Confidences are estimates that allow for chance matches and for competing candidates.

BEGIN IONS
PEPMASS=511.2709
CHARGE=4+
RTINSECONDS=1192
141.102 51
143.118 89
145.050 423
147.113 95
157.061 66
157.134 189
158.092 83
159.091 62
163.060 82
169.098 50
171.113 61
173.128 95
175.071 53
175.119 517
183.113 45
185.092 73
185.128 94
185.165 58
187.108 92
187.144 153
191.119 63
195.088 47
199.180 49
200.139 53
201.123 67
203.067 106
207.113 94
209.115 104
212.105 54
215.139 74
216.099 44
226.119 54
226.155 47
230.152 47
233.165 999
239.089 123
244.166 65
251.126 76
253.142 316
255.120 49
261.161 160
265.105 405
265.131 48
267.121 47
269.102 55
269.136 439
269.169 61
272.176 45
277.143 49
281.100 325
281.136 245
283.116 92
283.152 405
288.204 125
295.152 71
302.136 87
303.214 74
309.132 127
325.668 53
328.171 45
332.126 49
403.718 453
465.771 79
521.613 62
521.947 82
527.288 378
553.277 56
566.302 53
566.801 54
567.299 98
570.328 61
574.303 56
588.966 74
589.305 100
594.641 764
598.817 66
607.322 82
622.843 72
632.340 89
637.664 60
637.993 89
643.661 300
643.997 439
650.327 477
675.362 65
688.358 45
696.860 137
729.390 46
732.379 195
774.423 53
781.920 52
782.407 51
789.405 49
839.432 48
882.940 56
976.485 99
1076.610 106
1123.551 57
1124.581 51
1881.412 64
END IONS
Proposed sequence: LFSDVAGRFKDRPGGYTR - 90%
Modified residues: none
Molecular formula: C91H140N28O26
Calculated monoisotopic mass: 2041.0494 Da
Error: +2.5 ppm
Species: Nitrospira moscoviensis
Fragment ions:
233.165 a2
594.641 y16+++
175.119 y1
650.327 y6
403.718 y7++
643.997 y17+++ 13C
527.288 y14+++
643.661 y17+++
732.379 y13-NH3++
261.161 b2
976.485 b9-NH3
302.136 internal SDV
158.092 y1-NH3
598.817 y10++
553.277 y5
882.940 y16-NH3++
212.105 internal PGG
325.668 y6++
781.920 y14-NH3++
789.405 y7-NH3
277.143 y5++
839.432 y15-NH3++
688.358 b12-NH3++

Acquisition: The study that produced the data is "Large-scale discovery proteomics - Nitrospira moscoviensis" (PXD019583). The biological source of the sample is Nitrospira moscoviensis. Sample conditions: strain: M-1; genome: NZ_CP011801.1; material: cells; medium: NOB mineral salts medium with nitrite; setting: membrane bioreactor, steady state; extract: membrane protein fraction (DDM solubilised). Cleaved with trypsin. Mass spectrometer used: Q Exactive.